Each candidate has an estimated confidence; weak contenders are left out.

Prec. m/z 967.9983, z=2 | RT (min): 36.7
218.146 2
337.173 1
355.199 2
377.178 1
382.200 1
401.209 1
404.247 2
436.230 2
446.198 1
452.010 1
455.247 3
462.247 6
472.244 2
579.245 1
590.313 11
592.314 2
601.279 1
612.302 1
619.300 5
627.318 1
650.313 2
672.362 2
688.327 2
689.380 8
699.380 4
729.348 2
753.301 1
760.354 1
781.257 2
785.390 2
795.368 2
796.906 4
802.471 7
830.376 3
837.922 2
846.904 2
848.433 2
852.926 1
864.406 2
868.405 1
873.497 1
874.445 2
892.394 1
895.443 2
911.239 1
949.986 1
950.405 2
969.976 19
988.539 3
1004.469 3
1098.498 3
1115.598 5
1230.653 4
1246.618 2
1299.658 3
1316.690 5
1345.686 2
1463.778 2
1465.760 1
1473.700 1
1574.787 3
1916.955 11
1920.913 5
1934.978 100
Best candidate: LETGAFSNQNAIVQEVSK
Probability: 99%
Elemental formula: C83H135N23O30 | Precursor mass error: +3.9 ppm | Bonds covered: 9 of 17 | Protein's organism: Flavobacterium johnsoniae | Neutral mass: 1933.982 Da | Residues the ladder does not order: L1-G4, S7-N8, Q9-N10, E15-K18
Fragment ions:
218.146 2 none
337.173 1 none
355.199 2 none
377.178 1 none
382.200 1 none
401.209 1 b4
404.247 2 none
436.230 2 none
446.198 1 none
452.010 1 none
455.247 3 none
462.247 6 y4
472.244 2 b5
579.245 1 none
590.313 11 y5
592.314 2 none
601.279 1 none
612.302 1 none
619.300 5 b6
627.318 1 none
650.313 2 none
672.362 2 y6-NH3
688.327 2 b7-H2O
689.380 8 y6
699.380 4 none
729.348 2 none
753.301 1 none
760.354 1 none
781.257 2 none
785.390 2 none
795.368 2 none
796.906 4 none
802.471 7 y7
830.376 3 none
837.922 2 y16-H2O 2+
846.904 2 none
848.433 2 none
852.926 1 none
864.406 2 none
868.405 1 none
873.497 1 y8
874.445 2 none
892.394 1 none
895.443 2 none
911.239 1 none
949.986 1 none
950.405 2 none
969.976 19 none
988.539 3 none
1004.469 3 none
1098.498 3 none
1115.598 5 y10
1230.653 4 none
1246.618 2 b12
1299.658 3 y12-NH3
1316.690 5 y12
1345.686 2 b13
1463.778 2 y13
1465.760 1 none
1473.700 1 none
1574.787 3 y15-NH3
1916.955 11 none
1920.913 5 none
1934.978 100 none

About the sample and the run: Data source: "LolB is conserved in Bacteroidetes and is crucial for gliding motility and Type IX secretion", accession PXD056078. The sample was obtained from Flavobacterium johnsoniae. Digestion: trypsin. Data acquired on timsTOF Pro.